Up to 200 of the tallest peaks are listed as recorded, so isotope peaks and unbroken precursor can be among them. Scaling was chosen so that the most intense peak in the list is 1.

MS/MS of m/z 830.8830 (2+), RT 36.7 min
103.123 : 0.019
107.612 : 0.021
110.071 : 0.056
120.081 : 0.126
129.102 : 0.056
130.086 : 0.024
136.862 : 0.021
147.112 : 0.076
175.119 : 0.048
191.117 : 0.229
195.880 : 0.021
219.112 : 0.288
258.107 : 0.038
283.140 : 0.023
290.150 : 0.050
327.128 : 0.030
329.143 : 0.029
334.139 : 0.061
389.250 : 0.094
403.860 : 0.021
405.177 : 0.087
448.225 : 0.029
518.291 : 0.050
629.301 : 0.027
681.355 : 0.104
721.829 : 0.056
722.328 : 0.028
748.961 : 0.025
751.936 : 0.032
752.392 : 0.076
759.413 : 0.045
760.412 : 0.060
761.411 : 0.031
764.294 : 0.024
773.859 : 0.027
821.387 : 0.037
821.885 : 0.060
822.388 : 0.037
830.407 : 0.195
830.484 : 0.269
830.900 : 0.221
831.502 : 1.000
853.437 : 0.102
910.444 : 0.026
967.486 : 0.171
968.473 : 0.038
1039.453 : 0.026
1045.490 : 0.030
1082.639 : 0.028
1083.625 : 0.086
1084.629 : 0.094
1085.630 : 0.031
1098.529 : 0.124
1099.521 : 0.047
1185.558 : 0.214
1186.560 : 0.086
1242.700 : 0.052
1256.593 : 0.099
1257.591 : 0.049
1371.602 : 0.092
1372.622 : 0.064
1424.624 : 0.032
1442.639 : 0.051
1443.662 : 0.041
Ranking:
#1 AFADASMNTAYEK(+114.04)K [0.99]
Modifications: a diglycine remnant of ubiquitin on K13 | Molecular formula: C71H109N19O25S | Precursor mass error: -2.9 ppm | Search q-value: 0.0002 | Species: Arabidopsis thaliana | Measured neutral mass: 1659.751 Da | Order not shown by the fragments: A1-F2
Peaks accounted for: {"147.112": "y1", "389.250": "y2", "518.291": "y3", "681.355": "y4", "752.392": "y5", "853.437": "y6", "967.486": "y7", "1098.529": "y8", "1185.558": "y9", "1256.593": "y10", "1371.602": "y11", "1442.639": "y12", "721.829": "y12²⁺", "219.112": "b2", "290.150": "b3", "405.177": "b4", "129.102": "y1-H2O", "130.086": "y1-NH3", "1424.624": "y12-H2O", "191.117": "a2", "821.885": "prec-H2O²⁺", "258.107": "int ADA", "334.139": "int FAD", "120.081": "immonium F", "722.328": "y12²⁺+i", "822.388": "prec-H2O²⁺+i", "1186.560": "y9+i", "1257.591": "y10+i"}

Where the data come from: The sample under study is from Arabidopsis thaliana. The sample: material: seedling; treatment: dexamethasone (DEX); dose: 10 uM; time: 6 h; medium: Murashige and Skoog medium; extract: ubiquitin remnant (K-ε-GG) peptide immunoprecipitation. Proteins were digested with trypsin. Acquisition details: instrument Q Exactive Plus, fragmentation HCD.